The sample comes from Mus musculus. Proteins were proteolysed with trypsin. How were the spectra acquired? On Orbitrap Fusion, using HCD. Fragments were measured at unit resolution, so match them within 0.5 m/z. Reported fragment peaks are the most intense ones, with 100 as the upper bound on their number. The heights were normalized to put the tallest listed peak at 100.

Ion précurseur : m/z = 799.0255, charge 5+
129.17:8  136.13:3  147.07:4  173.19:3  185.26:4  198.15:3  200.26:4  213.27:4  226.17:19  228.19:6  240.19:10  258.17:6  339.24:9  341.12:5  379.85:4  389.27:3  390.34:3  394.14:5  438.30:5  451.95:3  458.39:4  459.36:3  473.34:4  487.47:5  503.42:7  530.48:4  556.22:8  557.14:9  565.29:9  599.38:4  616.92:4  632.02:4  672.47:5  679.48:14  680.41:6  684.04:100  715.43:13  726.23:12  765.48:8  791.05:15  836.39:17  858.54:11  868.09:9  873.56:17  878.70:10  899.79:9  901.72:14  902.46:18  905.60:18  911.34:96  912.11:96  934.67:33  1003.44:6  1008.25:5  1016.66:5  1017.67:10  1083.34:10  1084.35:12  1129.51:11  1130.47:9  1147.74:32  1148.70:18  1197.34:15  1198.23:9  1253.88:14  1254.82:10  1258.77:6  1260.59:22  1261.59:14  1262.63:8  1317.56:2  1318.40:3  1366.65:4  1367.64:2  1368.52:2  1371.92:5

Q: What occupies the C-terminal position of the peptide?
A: K (lysine).

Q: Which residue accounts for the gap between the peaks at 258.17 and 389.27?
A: The separation is 131.10, consistent with methionine (M) at residue mass 131.04.

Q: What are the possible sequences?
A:
1. GSIMLDREASSLPQLVEMIADHQIETGLLKPDLKDK	99%

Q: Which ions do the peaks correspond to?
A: y1-H2O = 129.17; y1 = 147.07; b3-H2O = 240.19; b3 = 258.17; b4 = 389.27; b8^2 = 451.95; b9^2 = 487.47; y4 = 503.42; b6-H2O = 599.38; y6 = 715.43; y20^3 = 765.48; y22^3 = 836.39; y15^2 = 868.09; b8 = 902.46; y24^3 = 911.34; y18^2 = 1017.67; y19^2 = 1083.34; b11-H2O or b21^2 = 1129.51; y20^2 = 1147.74; y21^2 = 1197.34; y22^2 = 1253.88; b12 = 1260.59